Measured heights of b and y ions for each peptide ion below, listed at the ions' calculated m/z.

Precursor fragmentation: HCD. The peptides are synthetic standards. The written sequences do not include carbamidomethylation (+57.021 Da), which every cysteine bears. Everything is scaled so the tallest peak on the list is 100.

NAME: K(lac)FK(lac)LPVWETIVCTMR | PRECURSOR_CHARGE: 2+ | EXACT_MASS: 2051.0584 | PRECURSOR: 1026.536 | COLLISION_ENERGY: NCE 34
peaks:
548.308: 100.0 (b3)
348.192: 31.3 (b2)
175.119: 15.8 (y1)
661.392: 8.6 (b4)
407.207: 3.6 (y3)
306.159: 2.2 (y2)
440.723: 1.1 (y7(2+))

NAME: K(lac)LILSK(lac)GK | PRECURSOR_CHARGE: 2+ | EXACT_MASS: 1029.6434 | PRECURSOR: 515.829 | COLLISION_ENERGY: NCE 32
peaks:
717.451: 100.0 (y6)
604.366: 54.2 (y5)
314.207: 54.1 (b2)
491.282: 34.7 (y4)
427.292: 32.2 (b3)
830.535: 21.2 (y7)
404.250: 18.3 (y3)
204.134: 11.5 (y2)
147.113: 5.1 (y1)
627.408: 1.1 (b5)
540.376: 1.1 (b4)

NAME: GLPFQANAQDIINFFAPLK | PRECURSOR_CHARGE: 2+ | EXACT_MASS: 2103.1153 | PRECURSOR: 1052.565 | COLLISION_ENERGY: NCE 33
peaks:
357.250: 100.0 (y3)
428.287: 45.7 (y4)
836.466: 28.9 (y7)
1177.662: 23.5 (y10)
1490.800: 23.4 (y13)
949.551: 23.3 (y8)
1561.837: 23.1 (y14)
1376.757: 21.7 (y12)
1305.720: 21.5 (y11)
575.355: 20.6 (y5)
147.113: 19.9 (y1)
1062.635: 17.2 (y9)
722.424: 16.6 (y6)
260.197: 10.9 (y2)
268.166: 10.8 (b3)
1689.896: 5.1 (y15)
614.330: 4.7 (b6)
543.293: 3.8 (b5)
967.512: 3.2 (y17(2+))
171.113: 2.5 (b2)
1836.964: 2.2 (y16)
415.234: 2.0 (b4)
799.410: 1.5 (b8)
927.468: 1.2 (b9)
1042.495: 1.1 (b10)
1155.579: 1.0 (b11)
728.373: 1.0 (b7)

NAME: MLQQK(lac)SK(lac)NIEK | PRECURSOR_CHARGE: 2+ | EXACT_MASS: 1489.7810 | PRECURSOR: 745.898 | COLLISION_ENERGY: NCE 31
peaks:
790.430: 100.0 (y6)
503.282: 94.5 (y4)
373.190: 86.1 (b3)
147.113: 68.0 (y1)
703.398: 51.6 (y5)
1246.664: 50.1 (y9)
990.547: 47.8 (y7)
245.132: 47.2 (b2)
1118.605: 30.6 (y8)
389.239: 30.0 (y3)
276.155: 28.6 (y2)
559.806: 8.8 (y8(2+))
1215.640: 4.1 (b9)
352.203: 3.7 (y5(2+))
988.513: 2.7 (b7)
1344.683: 2.5 (b10)
788.397: 1.9 (b6)

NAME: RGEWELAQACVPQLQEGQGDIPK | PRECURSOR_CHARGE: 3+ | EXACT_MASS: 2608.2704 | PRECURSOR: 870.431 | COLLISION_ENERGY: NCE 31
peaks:
244.166: 100.0 (y2)
655.341: 92.6 (y12(2+))
1309.675: 87.8 (y12)
843.421: 78.7 (y8)
771.378: 70.8 (b6)
842.416: 56.0 (b7)
1201.542: 53.5 (b10)
1041.511: 42.3 (b9)
1084.563: 39.1 (y10)
147.113: 38.7 (y1)
714.378: 38.7 (y7)
521.259: 35.1 (b9(2+))
658.294: 33.2 (b5)
485.741: 32.0 (b8(2+))
472.277: 29.0 (y4)
421.711: 26.1 (b7(2+))
486.243: 26.0 (y9(2+))
422.214: 23.3 (y8(2+))
1300.610: 23.3 (b11)
970.474: 22.7 (b8)
529.252: 20.0 (b4)
386.193: 19.2 (b6(2+))
357.250: 18.0 (y3)
606.815: 11.2 (y11(2+))
948.457: 9.4 (b16(2+))
971.479: 9.0 (y9)
1568.774: 7.3 (y14)
329.651: 6.8 (b5(2+))
529.298: 4.4 (y5)
214.130: 4.3 (b2)
265.153: 3.4 (y5(2+))
1183.563: 3.3 (b21(2+))
1232.090: 3.0 (b22(2+))
784.891: 1.6 (y14(2+))
1127.021: 1.3 (b20(2+))